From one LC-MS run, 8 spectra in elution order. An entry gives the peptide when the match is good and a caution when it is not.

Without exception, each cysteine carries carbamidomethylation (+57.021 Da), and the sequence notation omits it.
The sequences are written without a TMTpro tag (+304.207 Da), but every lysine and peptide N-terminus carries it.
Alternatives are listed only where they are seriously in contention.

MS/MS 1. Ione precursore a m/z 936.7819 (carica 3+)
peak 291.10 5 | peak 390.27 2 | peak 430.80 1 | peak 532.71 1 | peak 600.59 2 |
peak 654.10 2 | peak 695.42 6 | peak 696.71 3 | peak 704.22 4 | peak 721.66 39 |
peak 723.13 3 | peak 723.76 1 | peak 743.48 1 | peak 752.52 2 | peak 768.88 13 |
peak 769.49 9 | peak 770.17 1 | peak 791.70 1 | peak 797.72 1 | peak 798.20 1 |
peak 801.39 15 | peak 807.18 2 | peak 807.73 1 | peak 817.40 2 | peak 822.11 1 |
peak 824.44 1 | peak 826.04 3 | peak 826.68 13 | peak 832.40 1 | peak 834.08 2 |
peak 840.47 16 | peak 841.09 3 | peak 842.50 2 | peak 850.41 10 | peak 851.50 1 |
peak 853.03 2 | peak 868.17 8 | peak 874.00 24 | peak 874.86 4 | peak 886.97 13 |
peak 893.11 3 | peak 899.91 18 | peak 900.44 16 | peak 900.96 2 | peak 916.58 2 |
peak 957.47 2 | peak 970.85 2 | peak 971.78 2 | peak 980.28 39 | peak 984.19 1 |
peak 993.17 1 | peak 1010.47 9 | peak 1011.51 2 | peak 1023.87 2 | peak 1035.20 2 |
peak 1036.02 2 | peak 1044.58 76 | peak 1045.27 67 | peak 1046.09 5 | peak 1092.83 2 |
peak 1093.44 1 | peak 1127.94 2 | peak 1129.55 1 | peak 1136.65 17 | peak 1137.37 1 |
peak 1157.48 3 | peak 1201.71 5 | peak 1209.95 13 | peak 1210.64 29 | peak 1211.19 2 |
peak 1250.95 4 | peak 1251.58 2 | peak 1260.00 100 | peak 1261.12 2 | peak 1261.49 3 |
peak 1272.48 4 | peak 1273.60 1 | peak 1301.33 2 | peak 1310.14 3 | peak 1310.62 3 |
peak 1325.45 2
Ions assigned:
291.10	y3
390.27	y4
850.41	y8
1010.47	y9
1157.48	y10
1272.48	y11
695.42	b4
768.88	b8++
826.68	b9++
899.91	b10++
980.28	b11++
1044.58	b12++
1136.65	b14++
1209.95	b15++
1260.00	b16++
1310.14	b17++
851.50	y8 iso1
1011.51	y9 iso1
1273.60	y11 iso1
Hits:
1. TSDSFDKFDFCEPSFVTGN | 0.99
Theoretical neutral mass: 2807.3246 Da; Precursor mass error: -0.2 ppm; Intensity explained: 49%; Source protein: Protein-L-isoaspartate O-methyltransferase domain-containing protein 2 (Pcmtd2, Q8BHD8); Protein positions: 131-149

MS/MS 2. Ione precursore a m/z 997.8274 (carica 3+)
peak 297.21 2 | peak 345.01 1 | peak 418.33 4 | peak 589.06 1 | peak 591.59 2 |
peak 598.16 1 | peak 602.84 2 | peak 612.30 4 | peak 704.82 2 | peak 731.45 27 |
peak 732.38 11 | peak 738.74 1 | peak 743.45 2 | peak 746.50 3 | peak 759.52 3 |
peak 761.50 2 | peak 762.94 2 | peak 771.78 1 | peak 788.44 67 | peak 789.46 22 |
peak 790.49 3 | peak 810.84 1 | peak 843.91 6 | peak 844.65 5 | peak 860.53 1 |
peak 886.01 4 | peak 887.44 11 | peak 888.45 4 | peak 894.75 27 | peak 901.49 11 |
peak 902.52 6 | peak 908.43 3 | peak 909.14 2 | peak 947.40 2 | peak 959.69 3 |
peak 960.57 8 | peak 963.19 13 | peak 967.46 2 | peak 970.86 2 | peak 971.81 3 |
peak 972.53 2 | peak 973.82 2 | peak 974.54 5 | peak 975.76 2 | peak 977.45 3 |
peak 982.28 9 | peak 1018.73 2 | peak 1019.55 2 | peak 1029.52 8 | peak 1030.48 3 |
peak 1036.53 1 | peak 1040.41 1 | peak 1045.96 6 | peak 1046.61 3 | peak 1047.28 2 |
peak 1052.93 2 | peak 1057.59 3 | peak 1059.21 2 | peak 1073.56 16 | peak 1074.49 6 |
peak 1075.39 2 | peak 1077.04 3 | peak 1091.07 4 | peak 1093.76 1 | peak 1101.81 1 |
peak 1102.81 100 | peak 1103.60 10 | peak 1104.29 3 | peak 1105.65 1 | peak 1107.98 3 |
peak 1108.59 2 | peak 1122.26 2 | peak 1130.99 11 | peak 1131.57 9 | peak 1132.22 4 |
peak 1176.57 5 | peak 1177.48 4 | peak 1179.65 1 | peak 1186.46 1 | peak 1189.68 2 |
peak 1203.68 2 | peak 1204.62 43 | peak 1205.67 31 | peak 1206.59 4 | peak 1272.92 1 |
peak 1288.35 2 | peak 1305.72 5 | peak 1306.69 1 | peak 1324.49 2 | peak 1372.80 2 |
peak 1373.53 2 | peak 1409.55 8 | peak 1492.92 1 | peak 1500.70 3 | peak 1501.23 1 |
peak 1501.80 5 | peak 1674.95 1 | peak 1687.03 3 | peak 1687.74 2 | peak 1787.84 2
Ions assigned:
731.45	y6
788.44	y7
901.49	y8
1029.52	y9
1176.57	y10
1305.72	y11
1787.84	y15
894.75	y15++
418.33	b1
974.54	b7
1073.56	b8
1204.62	b9
1372.80	b11
1500.70	b12
843.91	b13++
908.43	b14++
982.28	b15++
1045.96	b16++
1102.81	b17++
1130.99	b18++
732.38	y6 iso1
789.46	y7 iso1
902.52	y8 iso1
1030.48	y9 iso1
1074.49	b8 iso1
1177.48	y10 iso1
1205.67	b9 iso1
1306.69	y11 iso1
Hits:
1. ITGTN[Ammonia-loss]AEVMPAQWEFQIGPCEGIR | 0.65

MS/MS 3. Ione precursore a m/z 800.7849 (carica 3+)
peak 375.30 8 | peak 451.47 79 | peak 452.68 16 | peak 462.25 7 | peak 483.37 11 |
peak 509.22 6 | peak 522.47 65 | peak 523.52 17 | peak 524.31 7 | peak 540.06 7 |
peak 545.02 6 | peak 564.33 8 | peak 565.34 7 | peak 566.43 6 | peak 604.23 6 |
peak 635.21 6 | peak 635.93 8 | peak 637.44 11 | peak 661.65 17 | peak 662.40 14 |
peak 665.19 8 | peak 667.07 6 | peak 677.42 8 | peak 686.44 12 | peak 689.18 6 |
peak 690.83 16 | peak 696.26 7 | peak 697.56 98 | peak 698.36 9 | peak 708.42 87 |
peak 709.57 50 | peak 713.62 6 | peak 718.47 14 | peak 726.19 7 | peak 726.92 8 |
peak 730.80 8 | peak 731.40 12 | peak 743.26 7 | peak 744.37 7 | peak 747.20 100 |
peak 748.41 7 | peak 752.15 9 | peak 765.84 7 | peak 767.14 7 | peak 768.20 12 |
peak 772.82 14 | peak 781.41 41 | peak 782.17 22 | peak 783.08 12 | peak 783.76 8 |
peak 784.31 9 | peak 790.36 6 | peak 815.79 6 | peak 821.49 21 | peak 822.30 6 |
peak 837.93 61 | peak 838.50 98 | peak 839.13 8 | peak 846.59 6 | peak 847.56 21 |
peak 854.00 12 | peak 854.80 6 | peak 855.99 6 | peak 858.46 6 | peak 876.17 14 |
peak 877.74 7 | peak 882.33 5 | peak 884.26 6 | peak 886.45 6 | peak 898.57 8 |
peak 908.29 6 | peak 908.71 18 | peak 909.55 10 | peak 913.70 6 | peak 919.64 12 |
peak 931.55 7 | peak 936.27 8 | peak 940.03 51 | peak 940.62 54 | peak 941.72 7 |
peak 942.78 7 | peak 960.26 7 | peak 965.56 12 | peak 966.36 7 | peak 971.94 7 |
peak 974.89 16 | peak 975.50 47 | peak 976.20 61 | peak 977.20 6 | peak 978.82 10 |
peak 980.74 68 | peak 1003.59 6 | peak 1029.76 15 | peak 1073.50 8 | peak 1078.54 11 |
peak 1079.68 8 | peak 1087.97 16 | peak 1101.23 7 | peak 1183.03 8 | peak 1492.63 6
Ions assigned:
451.47	y1
522.47	y2
708.42	y3
821.49	y4
908.71	y5
637.44	b3
965.56	b6
697.56	b10++
747.20	b11++
781.41	b12-H2O++
718.47	y10++ or b4-H2O
975.50	y15++ or b15++
1078.54	b7 or y7
709.57	y3 iso1
822.30	y4 iso1
909.55	y5 iso1
Hits:
1. FANVTQIEDAVSLWAK | 0.99
Theoretical neutral mass: 2399.3346 Da; Precursor mass error: -0.7 ppm; Intensity explained: 38%; Source protein: Splicing factor 3A subunit 3 (Sf3a3, Q9D554); Protein positions: 446-461

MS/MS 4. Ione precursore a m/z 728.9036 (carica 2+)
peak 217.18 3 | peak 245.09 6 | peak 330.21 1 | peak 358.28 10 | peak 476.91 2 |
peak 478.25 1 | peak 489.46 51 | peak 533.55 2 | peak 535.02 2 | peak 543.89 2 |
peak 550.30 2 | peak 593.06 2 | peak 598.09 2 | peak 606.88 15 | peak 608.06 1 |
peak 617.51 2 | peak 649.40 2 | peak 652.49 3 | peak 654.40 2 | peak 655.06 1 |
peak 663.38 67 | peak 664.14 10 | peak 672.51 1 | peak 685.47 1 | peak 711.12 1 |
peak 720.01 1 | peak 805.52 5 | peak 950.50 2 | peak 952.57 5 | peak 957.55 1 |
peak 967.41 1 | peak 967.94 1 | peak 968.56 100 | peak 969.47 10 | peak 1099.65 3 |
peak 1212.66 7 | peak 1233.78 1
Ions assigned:
489.46	y4
652.49	y5
805.52	b5
968.56	b6
1212.66	b8
950.50	b6-H2O
969.47	b6 iso1
Hits:
1. LGDNTYPFLL | 0.75

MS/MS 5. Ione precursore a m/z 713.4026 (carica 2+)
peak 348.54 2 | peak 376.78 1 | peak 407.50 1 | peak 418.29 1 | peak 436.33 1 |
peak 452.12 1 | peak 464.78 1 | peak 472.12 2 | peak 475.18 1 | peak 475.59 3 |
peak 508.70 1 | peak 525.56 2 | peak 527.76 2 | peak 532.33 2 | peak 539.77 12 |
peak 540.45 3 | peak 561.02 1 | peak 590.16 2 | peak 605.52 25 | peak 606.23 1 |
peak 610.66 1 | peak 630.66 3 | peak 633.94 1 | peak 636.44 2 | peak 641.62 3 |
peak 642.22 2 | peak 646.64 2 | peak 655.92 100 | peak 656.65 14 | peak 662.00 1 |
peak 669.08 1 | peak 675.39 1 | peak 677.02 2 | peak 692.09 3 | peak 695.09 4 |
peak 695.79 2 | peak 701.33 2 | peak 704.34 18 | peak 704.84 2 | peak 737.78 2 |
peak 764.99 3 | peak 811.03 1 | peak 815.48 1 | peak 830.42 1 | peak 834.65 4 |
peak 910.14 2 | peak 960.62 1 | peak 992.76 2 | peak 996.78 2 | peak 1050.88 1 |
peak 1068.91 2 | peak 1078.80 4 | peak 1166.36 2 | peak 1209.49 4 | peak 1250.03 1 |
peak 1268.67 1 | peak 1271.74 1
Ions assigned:
590.16	y5
636.44	b3
1078.80	b7
1209.49	b8
704.34	precursor-H2O++
Hits:
1. AFITVLEMTP | 0.85
Theoretical neutral mass: 1424.7910 Da; Precursor mass error: -0.2 ppm; Intensity explained: 11%; Source protein: Gephyrin (Gphn, Q8BUV3); Protein positions: 362-371

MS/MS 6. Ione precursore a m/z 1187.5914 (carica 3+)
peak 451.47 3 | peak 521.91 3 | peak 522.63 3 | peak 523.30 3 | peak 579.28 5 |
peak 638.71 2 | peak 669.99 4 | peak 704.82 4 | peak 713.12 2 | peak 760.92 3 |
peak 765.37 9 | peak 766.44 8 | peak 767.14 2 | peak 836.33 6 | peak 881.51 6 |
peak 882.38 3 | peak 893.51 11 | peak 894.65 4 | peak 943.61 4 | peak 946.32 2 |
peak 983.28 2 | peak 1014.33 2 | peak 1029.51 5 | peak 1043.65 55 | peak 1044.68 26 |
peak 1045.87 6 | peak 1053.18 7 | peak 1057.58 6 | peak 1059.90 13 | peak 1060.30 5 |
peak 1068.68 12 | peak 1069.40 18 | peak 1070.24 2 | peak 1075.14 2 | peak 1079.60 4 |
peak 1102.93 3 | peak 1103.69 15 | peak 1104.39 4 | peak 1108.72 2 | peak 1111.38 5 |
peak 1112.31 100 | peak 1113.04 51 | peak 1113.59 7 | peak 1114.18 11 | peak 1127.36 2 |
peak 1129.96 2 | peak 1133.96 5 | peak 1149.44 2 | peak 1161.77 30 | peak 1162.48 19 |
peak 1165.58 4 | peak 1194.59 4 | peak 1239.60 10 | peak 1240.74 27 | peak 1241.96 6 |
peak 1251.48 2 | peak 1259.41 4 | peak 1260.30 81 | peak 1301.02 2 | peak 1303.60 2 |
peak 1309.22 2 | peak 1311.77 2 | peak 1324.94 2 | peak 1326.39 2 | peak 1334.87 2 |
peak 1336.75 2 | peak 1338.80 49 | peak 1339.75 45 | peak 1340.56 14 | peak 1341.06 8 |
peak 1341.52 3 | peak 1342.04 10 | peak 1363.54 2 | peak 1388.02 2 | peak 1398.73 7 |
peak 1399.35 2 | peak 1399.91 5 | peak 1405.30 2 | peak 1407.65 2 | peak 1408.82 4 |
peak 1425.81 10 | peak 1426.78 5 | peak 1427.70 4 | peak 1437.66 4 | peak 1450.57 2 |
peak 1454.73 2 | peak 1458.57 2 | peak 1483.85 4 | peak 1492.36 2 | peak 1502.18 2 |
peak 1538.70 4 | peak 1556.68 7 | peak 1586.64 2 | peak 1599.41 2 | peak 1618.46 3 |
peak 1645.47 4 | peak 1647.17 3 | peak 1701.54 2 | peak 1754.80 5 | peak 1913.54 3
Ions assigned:
451.47	y1
579.28	y2
765.37	y3
893.51	y5
1079.60	y6
1194.59	y7
1437.66	y9
1068.68	y15++
1112.31	y16++
1161.77	y17++
1341.06	y20++
1043.65	b6
1239.60	b8
1338.80	b9
1425.81	b10
1408.82	b10-NH3
1059.90	y15-H2O++ or y15-NH3++
894.65	y5 iso1
1044.68	b6 iso1
1339.75	b9 iso1
1426.78	b10 iso1
Hits:
1. SFVQNYPVVSIEDPFD[Dehydrated]QDDWGAWQK | 0.45
2. SFVQNYPVVSIED[Dehydrated]PFDQDDWGAWQK | 0.25
3. SFVQNYPVVSIE[Dehydrated]DPFDQDDWGAWQK | 0.10
Positional isomers that this scan does not fully resolve.
Source protein: Alpha-enolase (Eno1, P17182); Protein positions: 282-306

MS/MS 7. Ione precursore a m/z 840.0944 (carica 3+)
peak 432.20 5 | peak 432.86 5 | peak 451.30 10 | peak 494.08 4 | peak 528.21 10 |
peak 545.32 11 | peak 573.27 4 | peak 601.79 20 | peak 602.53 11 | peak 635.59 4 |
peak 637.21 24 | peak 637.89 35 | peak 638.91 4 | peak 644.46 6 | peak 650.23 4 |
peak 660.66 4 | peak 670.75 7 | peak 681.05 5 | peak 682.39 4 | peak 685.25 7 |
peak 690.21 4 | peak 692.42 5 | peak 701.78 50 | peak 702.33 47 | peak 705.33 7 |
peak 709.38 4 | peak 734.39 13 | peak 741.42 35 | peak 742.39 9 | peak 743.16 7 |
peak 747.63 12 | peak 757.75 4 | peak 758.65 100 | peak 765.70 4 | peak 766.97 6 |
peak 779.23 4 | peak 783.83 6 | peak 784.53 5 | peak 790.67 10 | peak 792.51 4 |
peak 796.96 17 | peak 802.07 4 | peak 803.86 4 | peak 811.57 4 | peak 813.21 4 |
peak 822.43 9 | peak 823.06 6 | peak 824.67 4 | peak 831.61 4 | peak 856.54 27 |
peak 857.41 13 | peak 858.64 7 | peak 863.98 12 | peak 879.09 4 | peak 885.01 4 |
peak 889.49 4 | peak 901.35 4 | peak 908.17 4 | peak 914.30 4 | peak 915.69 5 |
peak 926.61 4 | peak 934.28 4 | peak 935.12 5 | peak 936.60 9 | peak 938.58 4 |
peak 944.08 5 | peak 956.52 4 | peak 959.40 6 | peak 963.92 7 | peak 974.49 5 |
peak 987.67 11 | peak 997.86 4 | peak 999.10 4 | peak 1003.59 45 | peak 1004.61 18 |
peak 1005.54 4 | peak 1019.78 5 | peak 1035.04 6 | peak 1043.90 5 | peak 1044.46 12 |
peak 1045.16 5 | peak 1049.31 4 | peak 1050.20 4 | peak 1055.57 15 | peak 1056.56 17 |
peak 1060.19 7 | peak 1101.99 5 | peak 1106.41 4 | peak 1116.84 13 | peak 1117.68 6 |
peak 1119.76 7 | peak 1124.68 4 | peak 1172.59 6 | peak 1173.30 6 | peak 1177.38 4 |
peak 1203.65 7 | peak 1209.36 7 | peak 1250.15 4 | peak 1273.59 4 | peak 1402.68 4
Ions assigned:
432.20	y3
545.32	y4
644.46	y5
741.42	y6
856.54	y7
1003.59	y8
956.52	b5
1055.57	b6
1273.59	b8
1402.68	b9
701.78	b9++
758.65	b10++
987.67	b14++
1044.46	b15++
742.39	y6 iso1
857.41	y7 iso1
1004.61	y8 iso1
Hits:
1. EETYEVFAELFDPVIQER | 0.90
Theoretical neutral mass: 2517.2600 Da; Precursor mass error: +0.6 ppm; Intensity explained: 38%; Source protein: Creatine kinase U-type, mitochondrial (Ckmt1, P30275); Protein positions: 113-130

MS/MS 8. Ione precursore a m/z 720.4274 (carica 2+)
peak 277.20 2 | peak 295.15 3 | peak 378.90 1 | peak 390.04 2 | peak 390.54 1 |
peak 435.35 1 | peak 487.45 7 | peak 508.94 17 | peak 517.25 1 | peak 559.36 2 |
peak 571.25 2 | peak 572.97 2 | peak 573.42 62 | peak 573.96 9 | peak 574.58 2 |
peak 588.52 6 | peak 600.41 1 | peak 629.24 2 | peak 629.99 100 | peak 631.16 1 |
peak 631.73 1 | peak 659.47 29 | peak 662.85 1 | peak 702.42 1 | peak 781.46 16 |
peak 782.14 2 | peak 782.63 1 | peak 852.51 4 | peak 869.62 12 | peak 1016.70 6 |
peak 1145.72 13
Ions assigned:
295.15	y2
571.25	y4
781.46	y6
852.51	y7
588.52	b3
659.47	b4
869.62	b6
1016.70	b7
1145.72	b8
277.20	y2-H2O
Hits:
1. LVAAPLFELY | 0.99
Theoretical neutral mass: 1438.8396 Da; Precursor mass error: +0.4 ppm; Intensity explained: 30%; Source protein: Cleavage and polyadenylation specificity factor subunit 5 (Nudt21, Q9CQF3); Protein positions: 193-202

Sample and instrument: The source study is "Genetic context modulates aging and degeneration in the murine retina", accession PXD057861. Sample organism: Mus musculus. Recorded for this sample: material: retina; mixed conditions: nine mouse strains at 4, 12 and 18 months, both sexes, plus pooled carrier channel. Digested with trypsin. Spectra from Orbitrap Eclipse, fragmentation method CID. The fragment scans are low resolution (about ±0.5 m/z).